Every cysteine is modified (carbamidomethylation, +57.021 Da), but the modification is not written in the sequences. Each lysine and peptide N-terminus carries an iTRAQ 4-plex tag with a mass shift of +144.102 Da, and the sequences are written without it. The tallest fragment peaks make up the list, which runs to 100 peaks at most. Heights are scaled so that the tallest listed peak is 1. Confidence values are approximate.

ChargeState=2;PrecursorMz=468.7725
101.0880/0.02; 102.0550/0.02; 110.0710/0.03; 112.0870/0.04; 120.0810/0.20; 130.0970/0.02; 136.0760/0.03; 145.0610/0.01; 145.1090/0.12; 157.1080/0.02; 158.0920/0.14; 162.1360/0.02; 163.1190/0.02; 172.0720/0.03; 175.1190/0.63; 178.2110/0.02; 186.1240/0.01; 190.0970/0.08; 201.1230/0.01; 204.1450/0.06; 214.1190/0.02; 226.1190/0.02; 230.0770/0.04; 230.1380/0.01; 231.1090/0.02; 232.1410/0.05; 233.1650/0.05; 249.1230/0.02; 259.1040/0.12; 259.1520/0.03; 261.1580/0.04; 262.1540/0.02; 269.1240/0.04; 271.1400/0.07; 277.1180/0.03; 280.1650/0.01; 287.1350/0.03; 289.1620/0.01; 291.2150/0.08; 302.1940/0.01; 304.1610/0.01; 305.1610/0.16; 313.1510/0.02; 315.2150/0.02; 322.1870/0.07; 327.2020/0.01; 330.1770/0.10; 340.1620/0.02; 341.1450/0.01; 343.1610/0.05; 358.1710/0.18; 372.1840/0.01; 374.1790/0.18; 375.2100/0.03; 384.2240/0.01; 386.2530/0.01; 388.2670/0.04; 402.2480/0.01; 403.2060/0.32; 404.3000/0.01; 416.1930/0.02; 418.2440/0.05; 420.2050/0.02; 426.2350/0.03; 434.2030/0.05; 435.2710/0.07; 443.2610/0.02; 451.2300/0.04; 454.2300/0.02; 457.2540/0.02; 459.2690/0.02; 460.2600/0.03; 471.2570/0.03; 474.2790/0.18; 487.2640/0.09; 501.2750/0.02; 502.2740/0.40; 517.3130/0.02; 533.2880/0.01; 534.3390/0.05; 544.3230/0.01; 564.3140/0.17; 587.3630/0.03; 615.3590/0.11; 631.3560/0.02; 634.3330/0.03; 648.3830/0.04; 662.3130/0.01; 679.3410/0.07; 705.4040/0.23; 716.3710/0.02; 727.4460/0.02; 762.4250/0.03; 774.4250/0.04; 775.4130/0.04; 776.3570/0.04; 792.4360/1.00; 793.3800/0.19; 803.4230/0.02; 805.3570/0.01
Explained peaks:
mz,ion
112.09,immonium R-NH3
120.08,immonium F
145.11,tag ion
157.11,y1-H2O
158.09,y1-NH3
175.12,y1
204.15,a1
232.14,b1
271.14,internal-GNV
289.16,b2
305.16,y2-NH3
322.19,y2
327.20,internal-NVI
375.21,a3
384.22,internal-GNVI
403.21,b3
418.24,y3-NH3
435.27,y3
460.26,precursor-NH3 2+
474.28,a4
502.27,b4
517.31,y4-NH3
534.34,y4
587.36,a5
615.36,b5
631.36,y5-NH3
648.38,y5
705.40,y6
762.43,b6
Proposed peptide: SGNVIFR (confident)
Monoisotopic mass: 935.5311 Da; Precursor error: -0.6 ppm; Intensity explained: 47%; Cleavages seen: 6 of 6; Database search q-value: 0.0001; Precursor neutral mass: 935.530 Da; Residues whose order the peaks leave open: none

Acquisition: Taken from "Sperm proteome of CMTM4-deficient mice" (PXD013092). Sample from Mus musculus. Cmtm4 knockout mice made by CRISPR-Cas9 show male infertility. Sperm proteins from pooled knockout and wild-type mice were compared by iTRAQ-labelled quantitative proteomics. Recorded for this sample: material: sperm; itraq mix: Cmtm4 knockout and wild type. Proteolytic enzyme: trypsin. Data were collected on Q Exactive.